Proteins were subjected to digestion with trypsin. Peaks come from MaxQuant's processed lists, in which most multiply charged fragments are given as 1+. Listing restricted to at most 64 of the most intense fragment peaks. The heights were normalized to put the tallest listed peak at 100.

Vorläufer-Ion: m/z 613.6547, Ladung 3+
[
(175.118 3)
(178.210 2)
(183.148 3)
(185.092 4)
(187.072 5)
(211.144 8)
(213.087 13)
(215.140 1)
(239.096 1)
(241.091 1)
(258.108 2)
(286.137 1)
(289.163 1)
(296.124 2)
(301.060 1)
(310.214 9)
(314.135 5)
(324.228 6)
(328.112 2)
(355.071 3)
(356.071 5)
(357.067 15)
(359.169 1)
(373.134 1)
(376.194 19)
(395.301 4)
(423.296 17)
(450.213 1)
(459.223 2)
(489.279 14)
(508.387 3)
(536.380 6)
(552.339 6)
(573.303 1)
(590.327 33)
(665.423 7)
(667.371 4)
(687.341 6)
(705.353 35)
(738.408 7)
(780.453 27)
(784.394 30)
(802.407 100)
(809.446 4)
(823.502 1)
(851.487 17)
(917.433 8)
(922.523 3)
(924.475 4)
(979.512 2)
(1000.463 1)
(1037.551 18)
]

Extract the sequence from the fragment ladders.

Precursor m/z 613.6547, charge 3+, neutral mass 1837.942 Da.

Beginning at water plus a proton (19.018), read the y ions from the C-terminus:
y1 175.118: +156.100 = R
y2 289.163: +114.045 = N
y3 376.194: +87.031 = S
y4 489.279: +113.085 = L/I
y5 590.327: +101.048 = T
y6 705.353: +115.026 = D
y7 802.407: +97.054 = P
y8 917.433: +115.026 = D
Delta (MH+ - last y): 921.52 = a stretch of undetermined residues

Beginning at a proton (1.007), read the b ions from the N-terminus:
b2 211.144: +210.137 = tentatively L/I + P, order unknown
b3 324.228: +113.084 = L/I
b4 423.296: +99.068 = V
b5 536.380: +113.084 = L/I
b6 665.423: +129.043 = E
b7 780.453: +115.030 = D
b8 851.487: +71.034 = A
b9 922.523: +71.036 = A
b10 1037.551: +115.028 = D

Sequence with mass gaps: [gap 210.137]LVLEDAADPDTLSNR. Leu and Ile weigh the same, so both are written L.

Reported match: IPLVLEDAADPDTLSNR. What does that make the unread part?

IP weighs 210.137, for the gap of 210.137.
Total: 1837.942 Da calculated, 1837.942 Da from the precursor.

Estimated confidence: near certain
Annotated peaks: 175.118 (y1+), 289.163 (y2+), 376.194 (y3+), 489.279 (y4+), 590.327 (y5+), 705.353 (y6+), 802.407 (y7+), 917.433 (y8+), 459.223 (y8++), 211.144 (b2+), 324.228 (b3+), 423.296 (b4+), 536.380 (b5+), 665.423 (b6+), 780.453 (b7+), 851.487 (b8+), 922.523 (b9+), 1037.551 (b10+), 359.169 (y3-NH3+), 573.303 (y5-NH3+), 687.341 (y6-H2O+), 784.394 (y7-H2O+), 450.213 (y8-H2O++), 183.148 (a2+), 395.301 (a4+), 508.387 (a5+), 185.092 (int. DP-CO), 187.072 (int. DA), 213.087 (int. DP), 215.140 (int. TL), 258.108 (int. DAA), 296.124 (int. PDT-H2O), 310.214 (int. PLV), 314.135 (int. PDT), 328.112 (int. DPD), 373.134 (int. DAAD), 552.339 (int. PLVLE), 667.371 (int. PLVLED)